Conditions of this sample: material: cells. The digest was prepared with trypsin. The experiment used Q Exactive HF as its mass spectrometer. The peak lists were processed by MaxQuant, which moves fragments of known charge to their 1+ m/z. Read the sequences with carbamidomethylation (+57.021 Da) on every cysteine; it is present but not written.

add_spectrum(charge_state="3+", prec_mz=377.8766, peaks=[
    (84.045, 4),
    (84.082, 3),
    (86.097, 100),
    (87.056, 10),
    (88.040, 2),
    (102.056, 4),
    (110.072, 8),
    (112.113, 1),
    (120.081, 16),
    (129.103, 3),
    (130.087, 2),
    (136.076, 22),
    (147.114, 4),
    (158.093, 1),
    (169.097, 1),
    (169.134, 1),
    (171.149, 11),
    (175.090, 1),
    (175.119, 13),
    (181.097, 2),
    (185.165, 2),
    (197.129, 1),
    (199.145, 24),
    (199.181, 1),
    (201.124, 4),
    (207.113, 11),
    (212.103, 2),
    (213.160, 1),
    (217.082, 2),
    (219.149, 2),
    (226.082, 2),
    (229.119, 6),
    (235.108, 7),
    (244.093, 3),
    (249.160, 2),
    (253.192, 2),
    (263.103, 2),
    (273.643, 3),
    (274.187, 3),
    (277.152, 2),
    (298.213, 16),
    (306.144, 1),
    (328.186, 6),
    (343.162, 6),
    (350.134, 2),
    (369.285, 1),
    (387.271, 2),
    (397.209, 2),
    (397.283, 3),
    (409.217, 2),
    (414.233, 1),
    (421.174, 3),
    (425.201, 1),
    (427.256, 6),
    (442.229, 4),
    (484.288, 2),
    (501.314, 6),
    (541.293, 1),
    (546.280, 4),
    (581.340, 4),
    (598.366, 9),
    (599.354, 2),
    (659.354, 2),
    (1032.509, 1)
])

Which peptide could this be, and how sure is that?
AYADIPNLVR - confident, 99%

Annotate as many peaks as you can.
* 86.097 = immonium L/I
* 87.056 = immonium N
* 88.040 = immonium D
* 136.076 = immonium Y
* 158.093 = y1-NH3+
* 175.119 = y1+
* 185.165 = LV-CO internal
* 201.124 = DI-CO internal
* 207.113 = a2+
* 212.103 = PN internal
* 213.160 = LV internal
* 229.119 = DI internal
* 235.108 = b2+
* 274.187 = y2+
* 306.144 = b3+
* 350.134 = YAD internal
* 387.271 = y3+
* 397.209 = ADIP internal
* 421.174 = b4+
* 484.288 = y4-NH3+
* 501.314 = y4+
* 581.340 = y5-NH3+
* 598.366 = y5+